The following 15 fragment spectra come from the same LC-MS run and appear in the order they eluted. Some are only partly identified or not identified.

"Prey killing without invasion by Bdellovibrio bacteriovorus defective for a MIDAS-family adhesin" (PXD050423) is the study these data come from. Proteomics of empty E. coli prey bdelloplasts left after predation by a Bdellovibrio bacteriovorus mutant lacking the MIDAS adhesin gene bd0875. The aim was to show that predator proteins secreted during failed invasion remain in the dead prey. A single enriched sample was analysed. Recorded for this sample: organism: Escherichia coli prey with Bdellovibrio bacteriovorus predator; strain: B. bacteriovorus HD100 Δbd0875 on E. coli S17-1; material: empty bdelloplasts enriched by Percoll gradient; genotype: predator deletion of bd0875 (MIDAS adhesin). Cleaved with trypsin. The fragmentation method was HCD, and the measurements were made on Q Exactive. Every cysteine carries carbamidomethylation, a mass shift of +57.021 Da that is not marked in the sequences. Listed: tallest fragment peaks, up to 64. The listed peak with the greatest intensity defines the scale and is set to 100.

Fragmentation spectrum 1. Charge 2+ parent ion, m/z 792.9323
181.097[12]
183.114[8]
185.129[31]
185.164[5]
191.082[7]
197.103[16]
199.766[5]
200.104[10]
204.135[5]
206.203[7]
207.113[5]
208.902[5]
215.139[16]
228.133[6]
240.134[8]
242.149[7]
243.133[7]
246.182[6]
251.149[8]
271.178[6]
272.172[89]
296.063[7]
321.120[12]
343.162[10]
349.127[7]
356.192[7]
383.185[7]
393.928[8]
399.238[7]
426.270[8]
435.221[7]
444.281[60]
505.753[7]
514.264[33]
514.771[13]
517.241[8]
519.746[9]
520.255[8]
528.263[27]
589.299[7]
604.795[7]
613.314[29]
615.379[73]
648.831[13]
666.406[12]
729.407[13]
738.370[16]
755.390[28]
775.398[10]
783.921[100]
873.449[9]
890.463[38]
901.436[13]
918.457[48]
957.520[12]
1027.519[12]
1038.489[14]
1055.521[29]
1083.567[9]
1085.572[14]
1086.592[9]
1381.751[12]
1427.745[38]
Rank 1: RGWVQQYHIGALR picked at isotope +1 [firm, 99%]
Identified fragments: 783.921 [parent-NH3++]; 918.457 [b7]; 890.463 [a7]; 1427.745 [y12]; 185.129 [internal AL]; 1055.521 [b8]; 613.314 [b10++]; 755.390 [b6]; 528.263 [b8++]; 738.370 [b6-NH3]; 197.103 [b2-NH3]; 1085.572 [y9]; 1038.489 [b8-NH3]; 901.436 [b7-NH3]; 648.831 [b11++]; 1027.519 [a8]; 666.406 [y6]; 957.520 [y8]; 519.746 [b8-NH3++]; 251.149 [internal HI]; 242.149 [internal IGA]; 604.795 [b10-NH3++]; 399.238 [y4-NH3]; 383.185 [b3-NH3]; 356.192 [internal VQQ]; 271.178 [y2-NH3]; 228.133 [internal VQ]

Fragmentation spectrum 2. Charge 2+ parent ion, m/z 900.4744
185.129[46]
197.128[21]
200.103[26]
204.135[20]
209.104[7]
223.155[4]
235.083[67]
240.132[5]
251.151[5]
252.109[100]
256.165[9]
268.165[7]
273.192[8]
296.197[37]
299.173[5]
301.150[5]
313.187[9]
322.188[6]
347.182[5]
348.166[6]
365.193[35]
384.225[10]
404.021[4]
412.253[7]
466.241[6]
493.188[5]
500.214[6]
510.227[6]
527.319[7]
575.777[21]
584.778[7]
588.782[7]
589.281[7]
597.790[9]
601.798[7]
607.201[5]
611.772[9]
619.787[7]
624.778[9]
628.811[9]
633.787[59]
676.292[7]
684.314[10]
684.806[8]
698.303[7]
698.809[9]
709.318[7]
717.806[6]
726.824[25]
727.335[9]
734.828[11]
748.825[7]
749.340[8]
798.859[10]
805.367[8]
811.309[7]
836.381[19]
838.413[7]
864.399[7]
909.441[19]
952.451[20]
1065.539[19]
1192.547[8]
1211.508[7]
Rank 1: NHLTGETQALHAPVVVN [good, 90%]
Identified fragments: 252.109 [b2]; 235.083 [b2-NH3]; 296.197 [internal PVV]; 365.193 [b3]; 952.451 [b9]; 1065.539 [b10]; 313.187 [y3-H2O]; 601.798 [b11++]; 268.165 [internal APV]; 412.253 [y4-H2O]; 527.319 [y5]; 348.166 [b3-NH3]; 322.188 [internal ALH]; 466.241 [b4]; 347.182 [b3-H2O]; 301.150 [internal TQA]

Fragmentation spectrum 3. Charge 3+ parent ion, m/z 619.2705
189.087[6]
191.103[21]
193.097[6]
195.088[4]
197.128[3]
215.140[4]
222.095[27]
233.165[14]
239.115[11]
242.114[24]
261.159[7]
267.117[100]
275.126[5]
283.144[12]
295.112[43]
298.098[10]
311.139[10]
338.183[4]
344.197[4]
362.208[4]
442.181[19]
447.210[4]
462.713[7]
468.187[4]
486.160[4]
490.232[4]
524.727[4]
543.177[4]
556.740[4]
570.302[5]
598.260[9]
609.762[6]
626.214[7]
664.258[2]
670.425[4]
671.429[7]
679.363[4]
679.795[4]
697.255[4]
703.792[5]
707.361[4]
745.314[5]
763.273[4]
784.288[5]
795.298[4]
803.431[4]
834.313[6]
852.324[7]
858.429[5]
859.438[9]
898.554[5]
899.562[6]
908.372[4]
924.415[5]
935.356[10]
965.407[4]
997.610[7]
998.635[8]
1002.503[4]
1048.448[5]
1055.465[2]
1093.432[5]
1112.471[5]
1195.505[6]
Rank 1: MYFLTAHHCGMGTASTA [tentative, 60%]
Identified fragments: 267.117 [a2]; 295.112 [b2]; 191.103 [y2]; 442.181 [b3]; 609.762 [b10++]; 745.314 [b13-H2O++]; 703.792 [b12++]; 447.210 [internal TAHH]; 362.208 [internal FLT]; 344.197 [internal FLT-H2O]; 486.160 [internal HCGM]

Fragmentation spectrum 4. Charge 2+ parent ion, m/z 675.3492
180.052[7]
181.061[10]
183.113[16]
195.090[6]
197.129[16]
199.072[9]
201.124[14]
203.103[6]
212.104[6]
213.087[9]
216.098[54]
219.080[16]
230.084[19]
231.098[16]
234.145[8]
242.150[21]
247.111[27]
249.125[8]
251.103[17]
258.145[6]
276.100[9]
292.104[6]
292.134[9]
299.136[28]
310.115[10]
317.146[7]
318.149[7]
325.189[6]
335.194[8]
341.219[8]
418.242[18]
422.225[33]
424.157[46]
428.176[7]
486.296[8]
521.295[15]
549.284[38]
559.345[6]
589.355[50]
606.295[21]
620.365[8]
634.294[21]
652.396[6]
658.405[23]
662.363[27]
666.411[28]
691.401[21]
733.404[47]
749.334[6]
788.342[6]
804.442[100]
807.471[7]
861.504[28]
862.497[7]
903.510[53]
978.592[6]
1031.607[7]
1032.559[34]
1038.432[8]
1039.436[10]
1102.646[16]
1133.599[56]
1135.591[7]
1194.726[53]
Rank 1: SQTEVAAIMGVSR picked at isotope +1 [firm, 99%]
Identified fragments: 804.442 [y8]; 1133.599 [y11]; 216.098 [b2]; 903.510 [y9]; 733.404 [y7]; 549.284 [y5]; 1032.559 [y10]; 299.136 [b3-H2O]; 662.363 [y6]; 242.150 [internal VAA]; 418.242 [y4]; 199.072 [b2-NH3]; 317.146 [b3]; 428.176 [b4-H2O]

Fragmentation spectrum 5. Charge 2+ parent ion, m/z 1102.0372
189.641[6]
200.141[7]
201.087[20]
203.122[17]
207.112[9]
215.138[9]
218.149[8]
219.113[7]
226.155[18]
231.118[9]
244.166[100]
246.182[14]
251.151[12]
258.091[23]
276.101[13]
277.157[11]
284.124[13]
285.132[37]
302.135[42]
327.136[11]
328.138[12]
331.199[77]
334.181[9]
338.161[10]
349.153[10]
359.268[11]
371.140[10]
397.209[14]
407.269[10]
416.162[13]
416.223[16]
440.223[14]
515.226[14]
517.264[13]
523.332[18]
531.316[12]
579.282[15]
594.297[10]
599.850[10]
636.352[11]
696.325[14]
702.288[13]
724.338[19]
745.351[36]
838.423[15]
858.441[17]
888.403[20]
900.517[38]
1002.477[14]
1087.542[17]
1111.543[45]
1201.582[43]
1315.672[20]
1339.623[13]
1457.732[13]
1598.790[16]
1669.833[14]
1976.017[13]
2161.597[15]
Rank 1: GSMASVAFHLNTQLNNGESPK picked at isotope +1 [firm, 99%]
Identified fragments: 244.166 [y2]; 331.199 [y3]; 1201.582 [y11]; 745.351 [y7]; 258.091 [b3-H2O]; 888.403 [b9]; 226.155 [y2-H2O]; 1087.542 [y10]; 858.441 [y8]; 1598.790 [y14]; 1669.833 [y15]; 515.226 [b6-H2O]; 276.101 [b3]; 517.264 [y5]; 1457.732 [b14]; 416.162 [b5-H2O]

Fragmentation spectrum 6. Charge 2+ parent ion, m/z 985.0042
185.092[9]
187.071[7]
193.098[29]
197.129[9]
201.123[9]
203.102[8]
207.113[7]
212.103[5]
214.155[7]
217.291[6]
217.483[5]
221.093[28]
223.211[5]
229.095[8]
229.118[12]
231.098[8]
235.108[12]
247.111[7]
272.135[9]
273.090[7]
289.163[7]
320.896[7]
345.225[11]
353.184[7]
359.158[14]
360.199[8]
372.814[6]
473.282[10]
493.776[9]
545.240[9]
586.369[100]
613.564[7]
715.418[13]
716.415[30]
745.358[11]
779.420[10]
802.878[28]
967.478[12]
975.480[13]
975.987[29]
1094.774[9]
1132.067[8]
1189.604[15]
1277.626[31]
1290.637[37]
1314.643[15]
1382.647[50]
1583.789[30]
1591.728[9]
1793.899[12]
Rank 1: GYLNNVTGYREDLLANR picked at isotope +1 [good, 90%]
Identified fragments: 586.369 [y5]; 1382.647 [b12]; 1290.637 [y11-NH3]; 975.987 [parent-NH3++]; 193.098 [a2]; 221.093 [b2]; 1189.604 [y10-NH3]; 975.480 [parent-H2O++]; 1793.899 [b16]; 229.118 [internal DL]; 745.358 [b7-NH3]; 473.282 [y4]; 272.135 [y2-NH3]; 545.240 [b5-NH3]; 493.776 [y8++]; 201.123 [internal VT]; 229.095 [internal NN]; 360.199 [y3]; 289.163 [y2]

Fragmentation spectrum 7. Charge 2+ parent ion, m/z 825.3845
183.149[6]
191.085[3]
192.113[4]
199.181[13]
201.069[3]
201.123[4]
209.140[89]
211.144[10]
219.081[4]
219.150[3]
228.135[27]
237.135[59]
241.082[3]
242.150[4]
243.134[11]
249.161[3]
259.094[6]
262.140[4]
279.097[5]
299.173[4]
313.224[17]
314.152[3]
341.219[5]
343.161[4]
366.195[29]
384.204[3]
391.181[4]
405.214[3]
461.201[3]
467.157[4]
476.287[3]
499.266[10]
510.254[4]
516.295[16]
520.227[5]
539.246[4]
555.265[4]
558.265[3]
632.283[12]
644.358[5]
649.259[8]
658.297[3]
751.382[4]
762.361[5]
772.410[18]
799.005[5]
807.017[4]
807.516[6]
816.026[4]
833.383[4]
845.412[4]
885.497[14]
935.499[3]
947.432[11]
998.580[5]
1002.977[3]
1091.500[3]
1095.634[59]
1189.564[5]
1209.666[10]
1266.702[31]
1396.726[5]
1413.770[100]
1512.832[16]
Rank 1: MSIEEINALEEEDK [good, 90%]
Identified fragments: 947.432 [y8]; 649.259 [y5]; 762.361 [y6]; 520.227 [y4]; 1189.564 [y10]; 833.383 [y7]; 219.081 [b2]; 391.181 [y3]; 262.140 [y2]; 461.201 [b4]; 314.152 [b3-H2O]; 191.085 [a2]; 201.069 [b2-H2O]

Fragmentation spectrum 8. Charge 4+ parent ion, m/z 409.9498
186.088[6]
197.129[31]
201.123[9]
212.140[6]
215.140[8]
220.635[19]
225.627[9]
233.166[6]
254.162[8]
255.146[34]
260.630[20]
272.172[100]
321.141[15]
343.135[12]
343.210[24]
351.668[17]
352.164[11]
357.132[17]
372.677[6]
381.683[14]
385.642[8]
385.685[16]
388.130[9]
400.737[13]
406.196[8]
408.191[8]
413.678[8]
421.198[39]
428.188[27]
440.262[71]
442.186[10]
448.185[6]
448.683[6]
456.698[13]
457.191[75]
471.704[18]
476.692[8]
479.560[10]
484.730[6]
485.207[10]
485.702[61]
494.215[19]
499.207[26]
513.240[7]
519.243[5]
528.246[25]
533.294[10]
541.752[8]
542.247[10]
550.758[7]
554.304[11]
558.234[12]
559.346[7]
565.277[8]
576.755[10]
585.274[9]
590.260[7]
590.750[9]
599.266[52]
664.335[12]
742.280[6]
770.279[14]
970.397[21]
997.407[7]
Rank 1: SLGQFNLDGINPAPR and a calcium ion in place of two protons (+37.947 Da), position not fixed by the fragments [tentative, 40%]
Identified fragments: 272.172 [y2]; 440.262 [y4]; 255.146 [y2-NH3]; 343.210 [y3]; 970.397 [b9]; 220.635 [y4++]; 554.304 [y5]; 201.123 [b2]; 254.162 [y2-H2O]

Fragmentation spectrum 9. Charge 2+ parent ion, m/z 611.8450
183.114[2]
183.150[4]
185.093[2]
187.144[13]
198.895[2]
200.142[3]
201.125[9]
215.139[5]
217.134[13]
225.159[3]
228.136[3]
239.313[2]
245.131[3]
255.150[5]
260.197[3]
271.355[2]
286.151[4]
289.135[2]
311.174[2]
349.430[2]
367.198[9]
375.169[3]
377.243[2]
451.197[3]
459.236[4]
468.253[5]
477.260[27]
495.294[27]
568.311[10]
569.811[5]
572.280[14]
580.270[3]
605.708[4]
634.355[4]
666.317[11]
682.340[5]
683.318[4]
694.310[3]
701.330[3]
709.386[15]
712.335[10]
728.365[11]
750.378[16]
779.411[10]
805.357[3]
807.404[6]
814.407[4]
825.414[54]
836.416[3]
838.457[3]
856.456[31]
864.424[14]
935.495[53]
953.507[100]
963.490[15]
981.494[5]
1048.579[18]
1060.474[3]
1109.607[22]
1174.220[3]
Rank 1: IGVPFVDGGVIK plus a sodium ion in place of a proton (+21.982 Da), site not determined [good, 90%]
Identified fragments: 953.507 [y9]; 935.495 [y9-H2O]; 856.456 [y8]; 477.260 [y9++]; 1109.607 [y11]; 750.378 [b7]; 709.386 [y7]; 963.490 [b10]; 864.424 [b9]; 217.134 [internal PF-CO]; 779.411 [a8]; 807.404 [b8]; 468.253 [y9-H2O++]; 245.131 [internal PF]; 260.197 [y2]

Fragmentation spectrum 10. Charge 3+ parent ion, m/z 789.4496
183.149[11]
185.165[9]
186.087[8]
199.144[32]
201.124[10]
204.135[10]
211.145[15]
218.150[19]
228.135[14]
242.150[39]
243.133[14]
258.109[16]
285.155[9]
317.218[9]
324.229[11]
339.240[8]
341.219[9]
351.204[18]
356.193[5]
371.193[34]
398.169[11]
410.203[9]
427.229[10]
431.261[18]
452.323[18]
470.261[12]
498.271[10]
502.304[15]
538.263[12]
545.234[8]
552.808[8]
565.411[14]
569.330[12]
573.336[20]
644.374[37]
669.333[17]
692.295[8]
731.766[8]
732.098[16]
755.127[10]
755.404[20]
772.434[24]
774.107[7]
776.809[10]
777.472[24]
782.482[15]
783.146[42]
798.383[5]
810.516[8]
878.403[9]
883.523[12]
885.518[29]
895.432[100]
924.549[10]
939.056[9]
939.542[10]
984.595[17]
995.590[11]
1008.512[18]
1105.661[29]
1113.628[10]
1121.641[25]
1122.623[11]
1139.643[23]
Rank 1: KPLIISGTNAGSIEVIQAAANVAK picked at isotope +1 [tentative, 45%]; KPLIISGTNAGSLEVIQAAANVAK picked at isotope +1 [tentative, 45%]
Identified fragments, assuming the first: 644.374 [y7]; 885.518 [y9]; 1121.641 [b12-H2O]; 772.434 [y8]; 1139.643 [b12]; 573.336 [y6]; 755.404 [y8-NH3]; 218.150 [y2]; 431.261 [y4]; 452.323 [b4]; 984.595 [y10]; 502.304 [y5]; 565.411 [b5]; 470.261 [internal EVIQ]; 324.229 [internal PLI]; 1122.623 [b12-NH3]; 995.590 [b10]; 201.124 [y2-NH3]; 1113.628 [y11]; 924.549 [b9]; 341.219 [internal VIQ]; 317.218 [y3]; 285.155 [internal ANV]; 339.240 [b3]; 810.516 [b8]; 356.193 [internal AANV]

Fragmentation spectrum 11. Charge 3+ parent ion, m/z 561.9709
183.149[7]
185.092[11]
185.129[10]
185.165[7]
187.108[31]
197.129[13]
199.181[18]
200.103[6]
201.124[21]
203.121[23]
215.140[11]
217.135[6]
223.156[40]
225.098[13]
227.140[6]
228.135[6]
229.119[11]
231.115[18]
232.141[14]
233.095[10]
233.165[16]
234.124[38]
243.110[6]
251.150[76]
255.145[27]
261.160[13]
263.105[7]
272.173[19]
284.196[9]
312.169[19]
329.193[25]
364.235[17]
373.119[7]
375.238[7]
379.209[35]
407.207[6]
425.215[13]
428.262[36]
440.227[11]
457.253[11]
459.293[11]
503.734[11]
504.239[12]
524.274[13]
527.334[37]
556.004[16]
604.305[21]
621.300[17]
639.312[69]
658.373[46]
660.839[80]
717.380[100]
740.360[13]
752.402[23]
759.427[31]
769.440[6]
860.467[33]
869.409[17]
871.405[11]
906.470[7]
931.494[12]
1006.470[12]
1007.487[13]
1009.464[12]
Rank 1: LHILGVMEQAINAPR + a sodium ion in place of a proton (+21.982 Da) (site open) [tentative, 40%]
Identified fragments: 717.380 [y13++]; 660.839 [y12++]; 251.150 [b2]; 223.156 [a2]; 255.145 [y2-NH3]; 752.402 [y7-NH3]; 604.305 [y11++]; 272.173 [y2]; 364.235 [b3]; 524.274 [y14+++]; 457.253 [y4]; 440.227 [y4-NH3]; 284.196 [internal ILG]; 769.440 [y7]

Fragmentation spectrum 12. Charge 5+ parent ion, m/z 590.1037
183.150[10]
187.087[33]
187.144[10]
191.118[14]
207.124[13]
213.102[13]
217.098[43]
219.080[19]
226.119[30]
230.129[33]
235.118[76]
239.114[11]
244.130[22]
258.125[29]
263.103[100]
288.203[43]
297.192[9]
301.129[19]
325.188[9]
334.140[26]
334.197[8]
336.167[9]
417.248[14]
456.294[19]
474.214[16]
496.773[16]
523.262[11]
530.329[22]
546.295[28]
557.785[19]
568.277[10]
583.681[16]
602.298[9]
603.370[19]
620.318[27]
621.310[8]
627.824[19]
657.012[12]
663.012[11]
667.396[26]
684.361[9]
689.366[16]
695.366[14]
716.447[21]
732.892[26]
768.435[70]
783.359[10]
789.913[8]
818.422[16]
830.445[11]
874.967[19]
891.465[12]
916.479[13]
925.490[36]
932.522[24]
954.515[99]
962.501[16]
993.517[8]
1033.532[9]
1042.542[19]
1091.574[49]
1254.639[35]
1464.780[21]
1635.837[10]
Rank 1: FDAWAATVPHTIGNPLYHWTHLELR picked at isotope +1 [firm, 99%]
Identified fragments: 263.103 [b2]; 954.515 [y7]; 235.118 [internal PH]; 768.435 [y6]; 1091.574 [y8]; 288.203 [y2]; 925.490 [y15++]; 1254.639 [y9]; 230.129 [internal AW-CO]; 226.119 [internal AAT-H2O]; 258.125 [internal AW]; 546.295 [y8++]; 620.318 [internal PHTIGN]; 334.140 [b3]; 732.892 [y11++]; 667.396 [y5]; 244.130 [internal AAT]; 530.329 [y4]; 1464.780 [y11]; 874.967 [y14++]; 1042.542 [y17++]; 301.129 [internal YH]; 627.824 [y9++]; 818.422 [y13++]; 695.366 [y17+++]; 417.248 [y3]; 207.124 [internal PH-CO]; 916.479 [y15-H2O++]; 239.114 [internal HT]; 663.012 [y16+++]; 1635.837 [y13]; 336.167 [internal PHT]; 1033.532 [y17-H2O++]; 325.188 [internal NPL]; 684.361 [y10++]; 334.197 [y5++]; 789.913 [y12++]

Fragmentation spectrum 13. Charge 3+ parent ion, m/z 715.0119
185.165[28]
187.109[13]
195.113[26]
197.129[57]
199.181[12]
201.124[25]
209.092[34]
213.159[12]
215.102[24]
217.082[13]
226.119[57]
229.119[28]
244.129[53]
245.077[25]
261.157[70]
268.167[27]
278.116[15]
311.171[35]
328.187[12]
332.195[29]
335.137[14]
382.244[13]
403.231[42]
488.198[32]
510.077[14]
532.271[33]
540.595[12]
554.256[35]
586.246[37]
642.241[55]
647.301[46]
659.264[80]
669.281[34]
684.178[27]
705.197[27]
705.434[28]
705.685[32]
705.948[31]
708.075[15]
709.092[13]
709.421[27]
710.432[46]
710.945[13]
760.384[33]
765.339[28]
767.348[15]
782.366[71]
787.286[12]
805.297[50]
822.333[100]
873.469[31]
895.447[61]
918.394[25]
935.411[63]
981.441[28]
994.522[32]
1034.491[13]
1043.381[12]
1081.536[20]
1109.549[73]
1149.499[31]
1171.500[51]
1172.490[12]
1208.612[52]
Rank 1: KDEDGNYLVDVILDEAANK and a sodium ion in place of a proton (+21.982 Da), position not fixed by the fragments [good, 90%]
Identified fragments: 822.333 [b7]; 659.264 [b6]; 1109.549 [y10]; 782.366 [y7]; 261.157 [y2]; 935.411 [b8]; 895.447 [y8]; 226.119 [b2-H2O]; 642.241 [b6-NH3]; 244.129 [b2]; 1208.612 [y11]; 805.297 [b7-NH3]; 403.231 [y4]; 669.281 [y6]; 532.271 [y5]; 994.522 [y9]; 488.198 [b4]; 1149.499 [b10]; 332.195 [y3]; 185.165 [internal LV-CO]; 765.339 [y7-NH3]; 245.077 [internal DE]; 918.394 [b8-NH3]; 215.102 [internal VD]; 278.116 [internal NY]; 335.137 [internal GNY]; 187.109 [internal VD-CO]; 1034.491 [b9]; 217.082 [internal DE-CO]; 213.159 [internal LV]; 328.187 [internal LVD]

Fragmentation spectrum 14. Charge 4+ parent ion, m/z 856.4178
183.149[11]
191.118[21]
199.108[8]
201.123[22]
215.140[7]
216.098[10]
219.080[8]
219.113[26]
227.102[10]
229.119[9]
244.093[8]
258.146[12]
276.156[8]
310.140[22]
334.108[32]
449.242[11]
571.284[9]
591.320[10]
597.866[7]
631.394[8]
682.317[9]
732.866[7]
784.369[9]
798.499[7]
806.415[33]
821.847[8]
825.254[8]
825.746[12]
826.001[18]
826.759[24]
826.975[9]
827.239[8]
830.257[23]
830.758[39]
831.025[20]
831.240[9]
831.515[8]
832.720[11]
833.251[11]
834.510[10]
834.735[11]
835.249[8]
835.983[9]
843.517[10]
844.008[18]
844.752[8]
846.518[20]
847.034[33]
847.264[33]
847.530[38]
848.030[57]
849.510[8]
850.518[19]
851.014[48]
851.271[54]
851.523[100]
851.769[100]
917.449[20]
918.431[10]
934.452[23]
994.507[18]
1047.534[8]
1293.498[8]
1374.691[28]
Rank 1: AFLDEVDQLSQQNISMDLPETLQSQAMLEK picked at isotope +1 [fair, 65%]; AFLDEVDQLSQQN[+0.9840]ISMDLPETLQSQAMLEK [speculative, 15%]
Identified fragments, assuming the first: 806.415 [y7]; 1374.691 [y12]; 219.113 [b2]; 934.452 [y8]; 191.118 [a2]; 917.449 [y8-NH3]; 258.146 [y2-H2O]; 591.320 [y5]; 918.431 [b8]; 276.156 [y2]; 1047.534 [y9]

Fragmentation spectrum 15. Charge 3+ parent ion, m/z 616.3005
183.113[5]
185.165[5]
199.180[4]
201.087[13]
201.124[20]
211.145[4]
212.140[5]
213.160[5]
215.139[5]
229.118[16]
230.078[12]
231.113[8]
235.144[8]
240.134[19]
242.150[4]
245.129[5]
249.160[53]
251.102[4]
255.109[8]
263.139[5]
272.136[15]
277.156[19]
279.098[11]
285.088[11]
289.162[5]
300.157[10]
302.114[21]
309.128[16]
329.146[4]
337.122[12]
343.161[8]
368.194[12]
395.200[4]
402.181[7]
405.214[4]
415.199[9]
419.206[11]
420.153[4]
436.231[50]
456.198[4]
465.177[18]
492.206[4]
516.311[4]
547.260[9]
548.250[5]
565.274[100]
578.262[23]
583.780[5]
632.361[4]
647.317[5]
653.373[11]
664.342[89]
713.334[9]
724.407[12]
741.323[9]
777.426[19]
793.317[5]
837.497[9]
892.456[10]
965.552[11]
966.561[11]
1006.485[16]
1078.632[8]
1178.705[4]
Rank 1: YIWDYVNDLVEFNR picked at isotope +1 [firm, 99%]
Identified fragments: 565.274 [y4]; 664.342 [y5]; 249.160 [a2]; 436.231 [y3]; 578.262 [b4]; 302.114 [internal WD]; 201.124 [internal DL-CO]; 777.426 [y6]; 277.156 [b2]; 465.177 [internal WDY]; 229.118 [internal DL]; 272.136 [y2-NH3]; 230.078 [internal ND]; 279.098 [internal DY]; 419.206 [y3-NH3]; 892.456 [y7]; 547.260 [y4-H2O]; 415.199 [internal IWD]; 741.323 [b5]; 713.334 [a5]; 235.144 [internal YV-CO]; 343.161 [internal NDL]; 289.162 [y2]; 263.139 [internal YV]; 185.165 [internal LV-CO]; 213.160 [internal LV]; 548.250 [y4-NH3]; 647.317 [y5-NH3]; 329.146 [internal VND]; 251.102 [internal DY-CO]; 492.206 [internal DYVN]